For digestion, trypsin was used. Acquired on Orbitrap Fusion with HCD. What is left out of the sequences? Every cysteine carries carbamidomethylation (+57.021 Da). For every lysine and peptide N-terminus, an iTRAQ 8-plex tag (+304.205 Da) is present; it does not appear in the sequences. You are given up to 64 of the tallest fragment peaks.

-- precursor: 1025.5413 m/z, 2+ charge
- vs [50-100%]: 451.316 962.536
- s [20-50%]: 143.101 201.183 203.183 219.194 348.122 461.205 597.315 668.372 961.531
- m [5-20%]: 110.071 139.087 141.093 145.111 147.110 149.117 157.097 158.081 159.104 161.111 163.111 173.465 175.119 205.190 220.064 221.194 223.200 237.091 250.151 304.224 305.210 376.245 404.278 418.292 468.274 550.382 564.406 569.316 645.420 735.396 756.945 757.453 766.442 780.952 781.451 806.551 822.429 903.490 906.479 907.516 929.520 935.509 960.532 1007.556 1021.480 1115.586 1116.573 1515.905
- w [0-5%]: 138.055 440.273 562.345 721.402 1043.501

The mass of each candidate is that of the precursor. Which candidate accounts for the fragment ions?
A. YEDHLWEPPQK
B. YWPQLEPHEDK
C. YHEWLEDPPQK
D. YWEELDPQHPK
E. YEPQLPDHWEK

It is E, YEPQLPDHWEK. Matches among the b and y ions: 3 for A, 2 for B, 2 for C, 2 for D and 8 for E.

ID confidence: 99%
Fragment ions: Imm-H at 110.07, intact tag at 305.21, a1 at 440.27, y1 at 451.32, b1 at 468.27, y2-18 at 562.35, a2 at 569.32, b2 at 597.32, y3 at 766.44, b4 at 822.43, y4 at 903.49, a5 at 907.52, b5 at 935.51, y6 at 1115.59